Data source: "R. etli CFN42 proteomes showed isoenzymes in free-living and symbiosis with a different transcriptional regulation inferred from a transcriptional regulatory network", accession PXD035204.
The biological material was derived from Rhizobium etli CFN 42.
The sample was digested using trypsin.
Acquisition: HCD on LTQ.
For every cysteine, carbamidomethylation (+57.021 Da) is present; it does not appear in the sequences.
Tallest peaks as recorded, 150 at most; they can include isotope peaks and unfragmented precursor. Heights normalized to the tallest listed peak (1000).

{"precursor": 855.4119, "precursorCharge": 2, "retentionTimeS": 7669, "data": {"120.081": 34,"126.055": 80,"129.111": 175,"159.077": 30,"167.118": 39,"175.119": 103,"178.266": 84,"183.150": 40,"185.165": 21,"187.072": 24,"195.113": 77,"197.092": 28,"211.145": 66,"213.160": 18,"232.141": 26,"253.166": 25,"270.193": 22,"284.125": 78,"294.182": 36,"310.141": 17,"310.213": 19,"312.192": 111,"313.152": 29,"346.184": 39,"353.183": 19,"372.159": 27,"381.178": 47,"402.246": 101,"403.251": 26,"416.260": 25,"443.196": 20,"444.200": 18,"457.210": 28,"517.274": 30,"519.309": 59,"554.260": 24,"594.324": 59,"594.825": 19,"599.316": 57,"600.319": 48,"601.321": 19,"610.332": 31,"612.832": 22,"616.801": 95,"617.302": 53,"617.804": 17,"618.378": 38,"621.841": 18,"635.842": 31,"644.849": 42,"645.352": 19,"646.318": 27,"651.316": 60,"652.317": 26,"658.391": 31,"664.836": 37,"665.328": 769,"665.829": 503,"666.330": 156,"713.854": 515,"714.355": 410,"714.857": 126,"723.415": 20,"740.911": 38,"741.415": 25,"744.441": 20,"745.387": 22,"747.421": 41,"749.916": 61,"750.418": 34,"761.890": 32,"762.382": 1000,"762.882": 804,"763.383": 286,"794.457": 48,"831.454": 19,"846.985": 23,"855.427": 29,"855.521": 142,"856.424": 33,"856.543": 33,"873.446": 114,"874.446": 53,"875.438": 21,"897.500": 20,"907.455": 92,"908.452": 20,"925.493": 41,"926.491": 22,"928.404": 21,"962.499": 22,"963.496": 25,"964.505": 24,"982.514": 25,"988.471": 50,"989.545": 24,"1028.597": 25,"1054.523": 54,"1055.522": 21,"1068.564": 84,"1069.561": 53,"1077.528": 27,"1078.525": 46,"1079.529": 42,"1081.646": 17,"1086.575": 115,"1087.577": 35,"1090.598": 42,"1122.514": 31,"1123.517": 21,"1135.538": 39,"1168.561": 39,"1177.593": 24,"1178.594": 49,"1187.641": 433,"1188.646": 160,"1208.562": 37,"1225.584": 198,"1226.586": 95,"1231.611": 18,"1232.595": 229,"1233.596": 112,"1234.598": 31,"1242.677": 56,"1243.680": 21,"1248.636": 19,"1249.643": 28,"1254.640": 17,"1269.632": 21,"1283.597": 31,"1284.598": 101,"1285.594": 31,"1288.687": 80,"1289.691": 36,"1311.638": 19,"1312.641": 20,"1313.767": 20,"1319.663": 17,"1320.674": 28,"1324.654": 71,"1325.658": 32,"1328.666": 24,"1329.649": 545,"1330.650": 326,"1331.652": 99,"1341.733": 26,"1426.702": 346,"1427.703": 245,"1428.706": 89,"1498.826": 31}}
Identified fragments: {"175.119": "y(1)", "402.246": "y(3)", "517.274": "y(4)", "646.318": "y(5)", "745.387": "y(6)", "873.446": "y(7)", "988.471": "y(8)", "1135.538": "y(9)", "1232.595": "y(10)", "616.801": "y(10)++", "1329.649": "y(11)", "665.328": "y(11)++", "1426.702": "y(12)", "713.854": "y(12)++", "762.382": "y(13)++", "187.072": "b(2)", "284.125": "b(3)", "381.178": "b(4)", "1311.638": "y(11)-H2O", "159.077": "a(2)", "353.183": "a(4)", "167.118": "int PP-CO", "195.113": "int PP", "457.210": "int PPFD", "554.260": "int PPPFD", "651.316": "int PPPPFD", "120.081": "immonium F", "403.251": "y(3) iso1", "617.302": "y(10)++ iso1", "617.804": "y(10)++ iso2", "652.317": "int PPPPFD iso1", "665.829": "y(11)++ iso1", "666.330": "y(11)++ iso2", "714.355": "y(12)++ iso1", "714.857": "y(12)++ iso2", "762.882": "y(13)++ iso1", "763.383": "y(13)++ iso2", "874.446": "y(7) iso1", "1233.596": "y(10) iso1", "1234.598": "y(10) iso2", "1312.641": "y(11)-H2O iso1", "1330.650": "y(11) iso1", "1331.652": "y(11) iso2", "1427.703": "y(12) iso1", "1428.706": "y(12) iso2"}
Interpretation: DAPPPPFDQVQ[Deamidated]DQVR
Est. probability: 0.98
Mods: deamidation on Q11 | Monoisotopic mass: 1708.8057 Da | Error: +2.1 ppm | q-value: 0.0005 | Organism: Rhizobium etli | Precursor neutral mass: 1708.809 Da | Order not fixed by the main ion series: D1-A2, Q13-V14